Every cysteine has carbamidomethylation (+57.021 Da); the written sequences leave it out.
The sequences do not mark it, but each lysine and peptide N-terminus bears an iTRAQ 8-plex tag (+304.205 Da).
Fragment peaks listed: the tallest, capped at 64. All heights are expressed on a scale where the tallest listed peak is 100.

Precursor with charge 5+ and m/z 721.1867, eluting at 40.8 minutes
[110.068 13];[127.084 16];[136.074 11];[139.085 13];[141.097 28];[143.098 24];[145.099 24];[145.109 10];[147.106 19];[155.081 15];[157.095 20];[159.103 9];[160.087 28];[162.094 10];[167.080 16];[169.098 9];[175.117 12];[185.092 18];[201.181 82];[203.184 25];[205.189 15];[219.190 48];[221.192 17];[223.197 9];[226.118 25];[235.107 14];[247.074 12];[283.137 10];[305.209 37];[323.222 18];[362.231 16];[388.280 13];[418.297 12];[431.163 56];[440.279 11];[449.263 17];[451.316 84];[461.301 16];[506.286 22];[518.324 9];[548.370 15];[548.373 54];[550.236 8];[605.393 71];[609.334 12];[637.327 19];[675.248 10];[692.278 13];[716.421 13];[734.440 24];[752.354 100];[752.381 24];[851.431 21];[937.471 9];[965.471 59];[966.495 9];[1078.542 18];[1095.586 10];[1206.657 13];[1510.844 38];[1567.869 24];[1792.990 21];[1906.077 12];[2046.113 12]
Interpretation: GSGMDVNLKGPQISAPSMDFNLEGPK, 0.99
Chemical formula: C136[13C]21H257N40[15N]3O48S2; Calculated monoisotopic mass: 3600.9048 Da; Bonds covered: 16 of 25; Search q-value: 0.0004; Source protein: AHNAK nucleoprotein (Ahnak, E9Q616); Residues: 5215-5240; Species: Mus musculus; Order taken from the database: P11-Q12, S14-L22
Marked peaks:
- 451.316: y1
- 548.370: y2
- 605.393: y3
- 734.440: y4
- 362.231: b1
- 449.263: b2
- 506.286: b3
- 637.327: b4
- 752.354: b5
- 851.431: b6
- 965.471: b7
- 1078.542: b8
- 1510.844: b9
- 1567.869: b10
- 1792.990: b12
- 1906.077: b13
- 716.421: y4-H2O
- 2046.113: b15-H2O
- 609.334: a4
- 937.471: a7

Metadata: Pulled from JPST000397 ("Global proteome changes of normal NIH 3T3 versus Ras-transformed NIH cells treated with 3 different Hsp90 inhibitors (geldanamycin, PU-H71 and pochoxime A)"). Species of origin: Mus musculus. Experimental condition: material: cultured fibroblast cells; time: 24 h treatment; medium: DMEM with 10% fetal bovine serum; mixed in run: normal NIH-3T3 and Ras-transformed NIH-3T3 cells treated with vehicle (DMSO), geldanamycin, PU-H71 or pochoxime A. Digest: trypsin. MS used: TripleTOF 5600.